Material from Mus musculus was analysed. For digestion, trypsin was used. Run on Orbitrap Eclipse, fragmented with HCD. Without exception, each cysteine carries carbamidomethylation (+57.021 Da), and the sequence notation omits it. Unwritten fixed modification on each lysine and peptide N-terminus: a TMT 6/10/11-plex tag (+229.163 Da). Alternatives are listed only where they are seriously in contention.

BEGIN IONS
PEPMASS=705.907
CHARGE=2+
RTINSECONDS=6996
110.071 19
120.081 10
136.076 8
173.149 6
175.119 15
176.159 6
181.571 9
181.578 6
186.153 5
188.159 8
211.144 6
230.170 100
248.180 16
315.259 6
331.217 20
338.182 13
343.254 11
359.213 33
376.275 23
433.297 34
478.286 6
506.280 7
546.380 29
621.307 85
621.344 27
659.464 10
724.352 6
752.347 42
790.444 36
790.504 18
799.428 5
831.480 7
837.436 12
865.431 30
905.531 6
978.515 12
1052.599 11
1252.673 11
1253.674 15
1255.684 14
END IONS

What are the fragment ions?
F immonium = 120.08, whole tag = 230.17, a1 = 331.22, b1 = 359.21, y1 = 376.28, y2 = 433.30, a2 = 478.29, b2 = 506.28, y3 = 546.38, b3 = 621.31, y4 = 659.46, a4 = 724.35, b4 = 752.35, y5 = 790.50, a5 = 837.44, b5 = 865.43, y6 = 905.53, b6 = 978.52, y7 = 1052.60

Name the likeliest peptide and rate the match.
1) EFDMILGK (prob. 99%)